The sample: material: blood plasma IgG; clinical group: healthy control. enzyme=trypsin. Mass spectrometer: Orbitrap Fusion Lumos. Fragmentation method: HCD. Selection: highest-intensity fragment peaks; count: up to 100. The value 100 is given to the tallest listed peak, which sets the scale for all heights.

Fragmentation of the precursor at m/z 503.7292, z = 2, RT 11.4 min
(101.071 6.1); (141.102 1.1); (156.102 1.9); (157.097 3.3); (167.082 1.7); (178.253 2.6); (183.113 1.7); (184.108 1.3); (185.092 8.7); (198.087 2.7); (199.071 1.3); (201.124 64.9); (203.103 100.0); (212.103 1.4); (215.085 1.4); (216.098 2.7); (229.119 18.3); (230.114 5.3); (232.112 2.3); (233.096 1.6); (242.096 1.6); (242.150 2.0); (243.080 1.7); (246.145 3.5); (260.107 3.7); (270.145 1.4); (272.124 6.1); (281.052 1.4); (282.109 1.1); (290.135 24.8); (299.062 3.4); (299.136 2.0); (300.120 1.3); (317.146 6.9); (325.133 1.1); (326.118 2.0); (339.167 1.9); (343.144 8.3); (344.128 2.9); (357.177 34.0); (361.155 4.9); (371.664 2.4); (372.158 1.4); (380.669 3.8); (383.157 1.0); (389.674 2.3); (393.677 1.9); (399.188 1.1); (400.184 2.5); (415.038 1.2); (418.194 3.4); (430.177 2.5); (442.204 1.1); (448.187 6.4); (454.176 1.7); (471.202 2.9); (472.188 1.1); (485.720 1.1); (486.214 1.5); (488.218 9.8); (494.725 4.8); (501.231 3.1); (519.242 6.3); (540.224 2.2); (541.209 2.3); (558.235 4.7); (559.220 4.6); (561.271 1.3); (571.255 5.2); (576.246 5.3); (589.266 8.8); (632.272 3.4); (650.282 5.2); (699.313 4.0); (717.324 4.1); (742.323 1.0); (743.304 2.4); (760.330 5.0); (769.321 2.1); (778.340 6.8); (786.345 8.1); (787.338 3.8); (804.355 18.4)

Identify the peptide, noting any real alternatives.
1. DIQMTQSPS	very strong

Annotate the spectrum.
Q immonium = 101.07 | y2-18 = 185.09 | internal QS-18 = 198.09 | a2 = 201.12 | y2 = 203.10 | internal TQ-18 = 212.10 | internal MT-18 = 215.09 | internal QS = 216.10 | b2 = 229.12 | internal TQ = 230.11 | internal QM-28 = 232.11 | internal MT = 233.10 | internal IQ = 242.15 | internal QM = 260.11 | y3-18 = 272.12 | y3 = 290.14 | internal TQS-18 = 299.14 | internal TQS = 317.15 | b3-18 = 339.17 | internal QMT-18 = 343.14 | b3 = 357.18 | internal QMT = 361.16 | y4-18 = 400.18 | y4 = 418.19 | internal MTQS = 448.19 | b4 = 488.22 | prec-18^2 = 494.73 | y5-18 = 501.23 | y5 = 519.24 | a5 = 561.27 | b5-18 = 571.26 | b5 = 589.27 | y6-18 = 632.27 | y6 = 650.28 | b6-18 = 699.31 | b6 = 717.32 | y7-18 = 760.33 | y7 = 778.34 | b7-18 = 786.35 | b7-17 = 787.34 | b7 = 804.36

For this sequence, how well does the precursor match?
m/z calculated: 503.7291. Resulting error: +0.1 ppm.